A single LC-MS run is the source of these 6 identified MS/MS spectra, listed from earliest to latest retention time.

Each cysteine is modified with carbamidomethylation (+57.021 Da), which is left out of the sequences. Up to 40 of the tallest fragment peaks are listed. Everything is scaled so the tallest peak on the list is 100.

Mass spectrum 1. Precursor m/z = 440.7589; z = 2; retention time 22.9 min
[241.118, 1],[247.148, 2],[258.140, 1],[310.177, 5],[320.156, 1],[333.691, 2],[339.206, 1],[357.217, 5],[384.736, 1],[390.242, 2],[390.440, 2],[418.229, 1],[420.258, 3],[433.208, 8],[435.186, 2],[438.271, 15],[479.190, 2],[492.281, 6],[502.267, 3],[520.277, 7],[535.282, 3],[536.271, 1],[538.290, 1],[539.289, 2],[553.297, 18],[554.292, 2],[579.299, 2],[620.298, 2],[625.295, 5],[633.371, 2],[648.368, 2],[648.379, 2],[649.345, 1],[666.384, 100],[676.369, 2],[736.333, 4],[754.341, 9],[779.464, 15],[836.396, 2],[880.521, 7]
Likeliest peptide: TLIDKYK [0.99]
Modifications: none
Matched intensity: 69%
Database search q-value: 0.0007
Source protein: Zinc ribbon domain protein (D1631_13110, A0A3M7TI79)
Protein's organism: Chryseobacterium nematophagum
Order not shown by the fragments: Y6-K7
Identified fragments: {"y2": 310.177, "y5^2": 333.691, "y6^2": 390.242, "y3-H2O": 420.258, "y3": 438.271, "IDKY internal": 520.277, "y4-H2O": 535.282, "y4-NH3": 536.271, "y4": 553.297, "y5-H2O": 648.368, "y5-NH3": 649.345, "y5": 666.384, "y6": 779.464}

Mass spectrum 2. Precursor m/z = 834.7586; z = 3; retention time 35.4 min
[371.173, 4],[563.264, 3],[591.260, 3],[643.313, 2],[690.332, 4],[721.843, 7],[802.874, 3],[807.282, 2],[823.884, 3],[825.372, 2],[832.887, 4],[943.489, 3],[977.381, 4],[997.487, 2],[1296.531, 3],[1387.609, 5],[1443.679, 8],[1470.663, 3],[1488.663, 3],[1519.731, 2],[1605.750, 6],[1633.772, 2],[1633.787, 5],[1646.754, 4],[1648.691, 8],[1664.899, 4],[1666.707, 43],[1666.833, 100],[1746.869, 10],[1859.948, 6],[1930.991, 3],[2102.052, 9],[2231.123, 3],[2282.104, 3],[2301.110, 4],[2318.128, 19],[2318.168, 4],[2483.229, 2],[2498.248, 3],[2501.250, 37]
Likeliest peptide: AISEGNALLNENISDSYKAEVHK [0.90]
Modifications: none
Matched intensity: 18%
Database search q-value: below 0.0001
Source protein: Outer membrane protein assembly factor BamD (bamD, A0A3M7TGE9)
Protein's organism: Chryseobacterium nematophagum
Order not shown by the fragments: A1-I2, S3-E4, G5-N6, E11-K23
Identified fragments: {"b7": 643.313, "y13": 1519.731, "y14": 1633.787, "y15": 1746.869, "y16": 1859.948, "y17": 1930.991, "y19": 2102.052, "y21-NH3": 2301.110, "y21": 2318.128}

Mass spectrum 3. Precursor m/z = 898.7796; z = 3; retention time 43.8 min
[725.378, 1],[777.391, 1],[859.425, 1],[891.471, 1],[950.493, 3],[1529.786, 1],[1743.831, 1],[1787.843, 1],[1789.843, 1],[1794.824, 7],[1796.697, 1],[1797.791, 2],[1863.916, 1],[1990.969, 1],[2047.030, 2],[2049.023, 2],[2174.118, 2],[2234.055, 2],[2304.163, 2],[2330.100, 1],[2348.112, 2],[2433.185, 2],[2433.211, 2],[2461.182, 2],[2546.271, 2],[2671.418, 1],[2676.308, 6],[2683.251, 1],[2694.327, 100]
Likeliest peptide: FNEEKFEQLTGLNGHFVQDNISK [0.90]
Modifications: none
Matched intensity: 78%
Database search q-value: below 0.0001
Source protein: dTDP-4-dehydrorhamnose 3,5-epimerase (rfbC, A0A3M7TDV2)
Protein's organism: Chryseobacterium nematophagum
Order not shown by the fragments: F1-N2, E4-K5, F6-L9, T10-H15, F16-V17, Q18-D19, S22-K23
Identified fragments: {"y8": 950.493, "y14": 1529.786, "b17": 1990.969, "y18": 2047.030, "b19": 2234.055, "y20": 2304.163, "b20-H2O": 2330.100, "b20": 2348.112, "a21": 2433.185, "y21": 2433.211, "b21": 2461.182, "precursor": 2694.327}

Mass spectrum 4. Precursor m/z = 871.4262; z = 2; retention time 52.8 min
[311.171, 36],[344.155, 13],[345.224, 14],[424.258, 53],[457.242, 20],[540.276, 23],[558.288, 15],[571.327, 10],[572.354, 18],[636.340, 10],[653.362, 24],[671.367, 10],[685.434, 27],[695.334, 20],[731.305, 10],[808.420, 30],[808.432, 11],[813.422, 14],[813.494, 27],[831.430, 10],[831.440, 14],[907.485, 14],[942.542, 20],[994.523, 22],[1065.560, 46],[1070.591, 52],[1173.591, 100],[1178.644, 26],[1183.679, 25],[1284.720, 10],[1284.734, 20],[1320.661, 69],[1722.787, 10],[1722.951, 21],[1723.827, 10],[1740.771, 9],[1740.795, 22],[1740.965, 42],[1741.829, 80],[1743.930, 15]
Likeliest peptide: GSSSNMLASVLQEAGYK [0.90]
Modifications: none
Matched intensity: 17%
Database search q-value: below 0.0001
Order not shown by the fragments: G1-M6, Q12-K17
Identified fragments: {"y6": 695.334, "b8-NH3": 731.305, "y7": 808.420, "y8": 907.485, "y9": 994.523, "y10": 1065.560, "y11": 1178.644}
Probable second peptide in the scan: TQNLTIQEQLNIGIR (2+), giving b3 344.155, y3 345.224, b4 457.242, b5 558.288, y5 572.354, y6 685.434, y7 813.494, y8 942.542, y9 1070.591, y10 1183.679, y11 1284.734

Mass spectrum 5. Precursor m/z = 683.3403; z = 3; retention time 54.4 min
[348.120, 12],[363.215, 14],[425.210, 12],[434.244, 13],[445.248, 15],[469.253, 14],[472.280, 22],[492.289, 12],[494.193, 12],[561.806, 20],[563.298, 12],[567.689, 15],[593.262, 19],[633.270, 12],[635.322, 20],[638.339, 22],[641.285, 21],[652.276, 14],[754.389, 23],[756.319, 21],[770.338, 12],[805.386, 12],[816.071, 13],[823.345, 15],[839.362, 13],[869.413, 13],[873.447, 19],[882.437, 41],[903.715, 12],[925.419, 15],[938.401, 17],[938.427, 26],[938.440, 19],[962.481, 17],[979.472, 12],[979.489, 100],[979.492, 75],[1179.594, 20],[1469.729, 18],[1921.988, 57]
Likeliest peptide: VSDYQYISIPENFPTFK [0.90]
Modifications: none
Matched intensity: 34%
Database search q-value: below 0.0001
Order not shown by the fragments: V1-Q5, S8-I9, E11-F13, P14-K17
Identified fragments: {"y4": 492.289, "SDYQ internal": 494.193, "b5": 593.262, "y11-NH3^2": 638.339, "b6": 756.319, "b7": 869.413, "y7": 882.437, "b8-H2O": 938.427, "y8": 979.489, "y10": 1179.594}

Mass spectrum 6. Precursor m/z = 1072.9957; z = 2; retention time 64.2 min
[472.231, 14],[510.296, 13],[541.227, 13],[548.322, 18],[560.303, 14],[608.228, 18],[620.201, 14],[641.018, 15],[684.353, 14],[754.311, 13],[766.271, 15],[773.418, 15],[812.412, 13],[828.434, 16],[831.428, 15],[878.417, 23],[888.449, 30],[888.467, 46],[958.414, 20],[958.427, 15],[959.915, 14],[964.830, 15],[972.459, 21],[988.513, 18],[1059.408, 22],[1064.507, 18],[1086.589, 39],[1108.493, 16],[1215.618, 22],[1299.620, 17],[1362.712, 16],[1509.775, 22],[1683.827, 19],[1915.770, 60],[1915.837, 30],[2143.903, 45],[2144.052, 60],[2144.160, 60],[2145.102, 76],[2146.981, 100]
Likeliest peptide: DDNAGYFFEVVGGTYSLYK [0.90]
Modifications: none
Matched intensity: 19%
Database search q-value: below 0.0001
Order not shown by the fragments: D1-Y6, G13-Y15, S16-K19
Identified fragments: {"y4": 510.296, "b7-NH3": 766.271, "y7": 831.428, "y8": 888.449, "b9": 1059.408, "y10": 1086.589, "y11": 1215.618, "y12": 1362.712, "y13": 1509.775}

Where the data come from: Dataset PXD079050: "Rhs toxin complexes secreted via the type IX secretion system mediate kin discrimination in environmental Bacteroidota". The sample comes from Chryseobacterium nematophagum. Proteins were proteolysed with trypsin. Acquired on timsTOF HT.